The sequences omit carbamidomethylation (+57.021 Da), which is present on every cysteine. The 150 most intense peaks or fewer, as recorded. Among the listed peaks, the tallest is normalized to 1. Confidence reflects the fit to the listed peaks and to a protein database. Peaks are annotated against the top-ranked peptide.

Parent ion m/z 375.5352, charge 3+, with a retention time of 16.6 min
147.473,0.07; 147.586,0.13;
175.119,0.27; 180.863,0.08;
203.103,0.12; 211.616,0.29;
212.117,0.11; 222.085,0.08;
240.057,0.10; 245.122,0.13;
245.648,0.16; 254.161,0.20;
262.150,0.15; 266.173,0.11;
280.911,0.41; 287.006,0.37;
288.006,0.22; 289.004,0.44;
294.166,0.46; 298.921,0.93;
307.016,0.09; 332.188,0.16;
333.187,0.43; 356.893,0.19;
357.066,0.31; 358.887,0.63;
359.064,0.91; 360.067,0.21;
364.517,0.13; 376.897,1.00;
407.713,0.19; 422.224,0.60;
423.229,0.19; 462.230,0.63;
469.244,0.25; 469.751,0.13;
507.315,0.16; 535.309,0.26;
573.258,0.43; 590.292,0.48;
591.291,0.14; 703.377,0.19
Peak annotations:
mz,ion
175.119,y1 +R
262.150,y2 +S
333.187,y3 +A
462.230,y4 +E
590.292,y5 +Q
703.377,y6 +L
294.166,b2 +RH
147.586,b2++
422.224,b3 +Q
211.616,b3++
535.309,b4 +L
332.188,b5++ +Q
245.122,y2-NH3
573.258,y5-NH3
203.103,b3-NH3++
266.173,a2
507.315,a4
212.117,b3++ 13C
423.229,b3 13C
591.291,y5 13C
Peptide call: RHQLQEASR
P(correct): 99%
Other possibilities: none
Theoretical neutral mass: 1123.5847 Da
Matched intensity: 43%
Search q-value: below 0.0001
From protein: Clustered mitochondria protein homolog (CLUH, O75153)
Position in protein: 1263-1271
Organism: Homo sapiens
Neutral mass: 1123.584 Da
Residues the ladder does not order: R1-H2

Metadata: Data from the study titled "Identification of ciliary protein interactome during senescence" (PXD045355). The sample was prepared from Homo sapiens. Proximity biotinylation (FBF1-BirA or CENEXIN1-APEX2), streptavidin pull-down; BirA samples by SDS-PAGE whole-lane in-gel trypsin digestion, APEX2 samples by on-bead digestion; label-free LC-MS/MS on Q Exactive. Experimental condition: strain: RPTEC/TERT1; material: renal proximal tubular epithelial cells; genotype: APEX2 only; extract: streptavidin enrichment of biotinylated proteins. The proteins were cleaved with trypsin. Instrument for these spectra: Q Exactive.